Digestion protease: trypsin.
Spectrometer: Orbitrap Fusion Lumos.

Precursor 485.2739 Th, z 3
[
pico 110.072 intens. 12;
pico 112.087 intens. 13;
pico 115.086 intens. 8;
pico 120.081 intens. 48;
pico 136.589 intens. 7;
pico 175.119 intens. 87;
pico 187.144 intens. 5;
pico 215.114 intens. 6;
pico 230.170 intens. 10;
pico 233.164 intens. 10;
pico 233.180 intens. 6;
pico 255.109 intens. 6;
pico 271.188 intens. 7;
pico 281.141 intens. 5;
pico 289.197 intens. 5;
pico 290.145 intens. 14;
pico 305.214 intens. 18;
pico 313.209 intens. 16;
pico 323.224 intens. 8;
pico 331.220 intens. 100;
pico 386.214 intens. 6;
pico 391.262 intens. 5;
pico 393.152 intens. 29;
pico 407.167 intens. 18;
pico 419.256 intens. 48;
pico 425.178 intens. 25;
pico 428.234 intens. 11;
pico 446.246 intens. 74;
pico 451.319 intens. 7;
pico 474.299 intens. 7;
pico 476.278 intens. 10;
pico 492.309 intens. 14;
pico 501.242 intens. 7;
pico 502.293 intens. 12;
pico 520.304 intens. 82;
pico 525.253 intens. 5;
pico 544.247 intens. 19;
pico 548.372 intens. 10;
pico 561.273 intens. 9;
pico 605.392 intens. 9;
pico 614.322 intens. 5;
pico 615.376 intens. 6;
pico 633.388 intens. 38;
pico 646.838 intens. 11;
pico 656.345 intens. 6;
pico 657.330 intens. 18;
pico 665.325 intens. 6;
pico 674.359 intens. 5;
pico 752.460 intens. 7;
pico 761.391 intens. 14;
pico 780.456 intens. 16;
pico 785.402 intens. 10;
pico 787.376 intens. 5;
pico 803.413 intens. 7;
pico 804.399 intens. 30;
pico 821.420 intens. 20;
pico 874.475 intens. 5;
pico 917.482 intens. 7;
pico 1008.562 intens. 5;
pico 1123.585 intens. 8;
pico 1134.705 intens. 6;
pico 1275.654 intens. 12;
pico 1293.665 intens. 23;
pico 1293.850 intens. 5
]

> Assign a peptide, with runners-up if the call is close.
[+304.2071]-NTLFIDDRR (confidence 0.99)

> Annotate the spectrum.
immonium R-NH3: 112.087
immonium F: 120.081
y1: 175.119
y3-NH3++: 215.114
y4++: 281.141
tag ion: 305.214
y2-H2O: 313.209
y2: 331.220
a1: 391.262
b1: 419.256
y3-H2O: 428.234
y3: 446.246
a2: 492.309
b2-H2O: 502.293
b2: 520.304
y4-NH3: 544.247
y4: 561.273
a3: 605.392
b3-H2O: 615.376
b3: 633.388
y5-H2O: 656.345
y5-NH3: 657.330
y5: 674.359
a4: 752.460
b4: 780.456
y6-H2O: 803.413
y6-NH3: 804.399
y6: 821.420
y7-NH3: 917.482
b6: 1008.562
b7: 1123.585

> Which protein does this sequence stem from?
Acid ceramidase (Asah1, Q9WV54), residues 325 to 333.

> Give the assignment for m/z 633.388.
You are looking at b3 at m/z 633.388, which corresponds to the first 3 residues (NTL), charge 1+.

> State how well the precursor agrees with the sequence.
The error is -0.8 ppm, given a calculated m/z of 485.2743.

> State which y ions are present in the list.
y1, y2, y3, y4, y5 and y6.